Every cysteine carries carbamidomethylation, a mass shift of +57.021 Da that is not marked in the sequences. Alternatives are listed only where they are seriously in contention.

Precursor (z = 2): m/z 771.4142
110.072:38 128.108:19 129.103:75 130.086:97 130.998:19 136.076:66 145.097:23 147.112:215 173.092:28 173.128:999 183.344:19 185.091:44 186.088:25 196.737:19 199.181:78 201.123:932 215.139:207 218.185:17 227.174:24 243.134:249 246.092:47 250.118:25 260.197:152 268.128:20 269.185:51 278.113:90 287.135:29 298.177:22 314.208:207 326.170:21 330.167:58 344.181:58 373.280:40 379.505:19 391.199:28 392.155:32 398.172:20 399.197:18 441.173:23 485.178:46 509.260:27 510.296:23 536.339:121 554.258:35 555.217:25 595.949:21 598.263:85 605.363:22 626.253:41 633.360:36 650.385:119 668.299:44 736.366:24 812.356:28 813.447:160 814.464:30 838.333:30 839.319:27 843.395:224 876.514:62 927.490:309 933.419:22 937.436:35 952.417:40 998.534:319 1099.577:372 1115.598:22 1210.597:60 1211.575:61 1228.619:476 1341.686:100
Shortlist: {"SLIETANYNYIIK": 0.99}
Mods: none
Elemental formula: C71H112N16O22
Calculated mass: 1540.8137 Da
Mass error: +0.1 ppm
Matched intensity: 81%
Bonds covered: 11 of 12
From protein: Vitellogenin 2 (vtg2, Q1MTC4)
Residues whose order the peaks leave open: S1-L2
Fragment assignments:
mz,ion
129.103,y1-H2O
130.086,y1-NH3
136.076,Y immonium
145.097,int. TA-CO
147.112,y1
173.092,int. TA
173.128,a2
186.088,int. AN
199.181,int. LI-CO
201.123,b2
215.139,int. IE-CO
227.174,int. LI
243.134,int. IE
250.118,int. NY-CO
260.197,y2
278.113,int. NY
287.135,int. TAN
314.208,b3
326.170,int. IET-H2O
344.181,int. IET
373.280,y3
391.199,int. NYI
392.155,int. NYN
441.173,int. YNY
536.339,y4
554.258,int. YNYI
555.217,int. NYNY
633.360,y5-NH3
650.385,y5
813.447,y6
927.490,y7
998.534,y8
1099.577,y9
1210.597,y10-H2O
1228.619,y10
1341.686,y11

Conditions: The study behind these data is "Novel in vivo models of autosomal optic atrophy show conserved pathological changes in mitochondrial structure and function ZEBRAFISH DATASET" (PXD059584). The biological material was derived from Danio rerio. Experimental condition: material: larval heads. The protease here was trypsin. The mass spectrometer used for acquisition was Q Exactive. Note that fragments of known charge are reported as if singly charged.